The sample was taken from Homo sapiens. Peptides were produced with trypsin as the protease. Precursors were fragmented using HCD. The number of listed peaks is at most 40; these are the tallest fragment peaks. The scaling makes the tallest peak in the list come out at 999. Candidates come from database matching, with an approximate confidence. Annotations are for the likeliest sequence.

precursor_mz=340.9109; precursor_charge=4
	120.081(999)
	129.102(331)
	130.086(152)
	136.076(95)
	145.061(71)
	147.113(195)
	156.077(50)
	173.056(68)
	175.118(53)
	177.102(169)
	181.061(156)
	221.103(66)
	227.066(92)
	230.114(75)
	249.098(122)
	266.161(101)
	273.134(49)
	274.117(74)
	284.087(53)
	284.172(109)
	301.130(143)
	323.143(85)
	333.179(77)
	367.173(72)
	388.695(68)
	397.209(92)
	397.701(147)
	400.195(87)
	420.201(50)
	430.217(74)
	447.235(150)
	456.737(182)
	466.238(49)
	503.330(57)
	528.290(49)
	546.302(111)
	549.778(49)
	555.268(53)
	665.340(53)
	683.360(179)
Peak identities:
147.11 y(1) +K
284.17 y(2) +H
447.24 y(3) +Y
546.30 y(4) +V
683.36 y(5) +H
456.74 y(7)(2+) +TQ
129.10 y(1)-H2O
130.09 y(1)-NH3
266.16 y(2)-H2O
528.29 y(4)-H2O
397.70 y(6)-NH3(2+)
549.78 y(9)-H2O(2+)
227.07 b(2)-H2O
284.09 b(3)-H2O
145.06 internal N[Deamidated]G-CO
173.06 internal N[Deamidated]G
230.11 internal TQ
273.13 internal YH-CO
301.13 internal YH
367.17 internal TQH
400.20 internal HVY
466.24 internal TQHV
120.08 imm. F
136.08 imm. Y
Suggested sequence: EN[Deamidated]GFTQHVYHK 99%
Explained intensity: 74%
Residues whose order the peaks leave open: E1-F4, T5-Q6